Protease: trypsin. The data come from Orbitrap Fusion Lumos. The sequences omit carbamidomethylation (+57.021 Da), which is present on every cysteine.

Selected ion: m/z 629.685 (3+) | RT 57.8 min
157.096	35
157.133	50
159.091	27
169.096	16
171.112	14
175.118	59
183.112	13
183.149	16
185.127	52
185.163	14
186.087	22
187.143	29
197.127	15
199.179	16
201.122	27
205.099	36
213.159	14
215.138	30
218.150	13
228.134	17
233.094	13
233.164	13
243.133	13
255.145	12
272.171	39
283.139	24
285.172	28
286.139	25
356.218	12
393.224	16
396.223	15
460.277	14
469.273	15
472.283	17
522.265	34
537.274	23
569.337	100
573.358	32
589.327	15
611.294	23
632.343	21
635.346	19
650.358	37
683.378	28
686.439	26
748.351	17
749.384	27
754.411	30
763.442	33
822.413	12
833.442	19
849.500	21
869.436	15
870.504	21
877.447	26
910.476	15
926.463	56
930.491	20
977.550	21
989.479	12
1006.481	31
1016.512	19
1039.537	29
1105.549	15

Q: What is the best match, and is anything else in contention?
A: VAHQTIIM[Oxidation]QYILELAK (99%)

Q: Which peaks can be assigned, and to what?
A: b2 (171.112); y2-NH3 (201.122); y2 (218.150); y4 (460.277); b5 (537.274); y5 (573.358); b6-H2O (632.343); b6 (650.358); y6 (686.439); b7 (763.442); y7 (849.500); b8 (910.476); y8 (977.550)

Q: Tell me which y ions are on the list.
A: y2, y4, y5, y6, y7 and y8.